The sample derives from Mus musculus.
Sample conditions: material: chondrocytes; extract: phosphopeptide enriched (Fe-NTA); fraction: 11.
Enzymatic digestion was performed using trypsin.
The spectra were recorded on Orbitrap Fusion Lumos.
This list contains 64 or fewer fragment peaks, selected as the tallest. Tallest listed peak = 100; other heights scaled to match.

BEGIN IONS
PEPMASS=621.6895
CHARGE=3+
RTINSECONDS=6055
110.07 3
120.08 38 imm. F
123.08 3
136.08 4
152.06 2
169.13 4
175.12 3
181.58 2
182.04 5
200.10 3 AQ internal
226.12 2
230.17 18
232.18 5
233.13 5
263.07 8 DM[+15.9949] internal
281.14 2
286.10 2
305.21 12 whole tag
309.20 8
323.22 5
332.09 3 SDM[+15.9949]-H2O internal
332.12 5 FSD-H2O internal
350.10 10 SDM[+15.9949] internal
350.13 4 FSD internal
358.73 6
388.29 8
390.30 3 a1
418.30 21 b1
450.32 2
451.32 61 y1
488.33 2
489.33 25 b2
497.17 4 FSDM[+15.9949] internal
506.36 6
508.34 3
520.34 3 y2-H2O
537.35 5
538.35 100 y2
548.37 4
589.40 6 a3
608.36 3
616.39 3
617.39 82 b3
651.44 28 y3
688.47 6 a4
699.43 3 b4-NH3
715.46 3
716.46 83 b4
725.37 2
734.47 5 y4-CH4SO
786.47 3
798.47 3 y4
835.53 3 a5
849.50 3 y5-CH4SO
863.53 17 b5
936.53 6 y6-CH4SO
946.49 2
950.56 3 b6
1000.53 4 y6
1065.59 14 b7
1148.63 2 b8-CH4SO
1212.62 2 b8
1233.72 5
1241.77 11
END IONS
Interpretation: [+304.2071]-LAQVFSDM[+15.9949]ISK[+304.2071]
Confidence: almost certain
PTMs: a TMTpro tag on the N-terminus, oxidation on M8 and a TMTpro tag on K11; Molecular formula: C71[13C]14H141N15[15N]4O24S; Monoisotopic mass: 1862.0469 Da; Precursor error: -0.1 ppm; Intensity explained: 80%; Cleavages seen: 10 of 10; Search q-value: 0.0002; Source protein: Transferrin receptor protein 1 (Tfrc, Q62351); Observed mass: 1862.047 Da; Stretches of unproven order: none